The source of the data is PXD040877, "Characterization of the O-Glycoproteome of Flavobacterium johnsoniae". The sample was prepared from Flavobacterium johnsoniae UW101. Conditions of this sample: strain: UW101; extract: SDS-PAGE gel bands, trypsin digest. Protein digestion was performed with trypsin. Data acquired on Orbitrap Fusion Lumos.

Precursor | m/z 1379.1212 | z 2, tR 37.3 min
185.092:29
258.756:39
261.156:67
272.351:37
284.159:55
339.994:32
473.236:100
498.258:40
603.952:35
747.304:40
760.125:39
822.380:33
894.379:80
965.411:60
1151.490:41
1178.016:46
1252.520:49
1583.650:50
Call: TTVTPADLTFQNTDTGEAFNC[+57.0215]PDNK
Estimated confidence: strong, 90%
PTMs: carbamidomethylation on C21; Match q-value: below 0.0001; Species: Flavobacterium johnsoniae; Order not fixed by the main ion series: T1-T4, P5-D14, G16-E17, N20-C21, P22-D23, N24-K25
What each peak is:
  473.24 y4+
  894.38 y7+
  261.16 y2+
  965.41 y8+
  284.16 b3-H2O+
  1252.52 y11+
  1178.02 y21++
  1151.49 y10+
  498.26 PADLT internal
  747.30 y6+
  185.09 b2-H2O+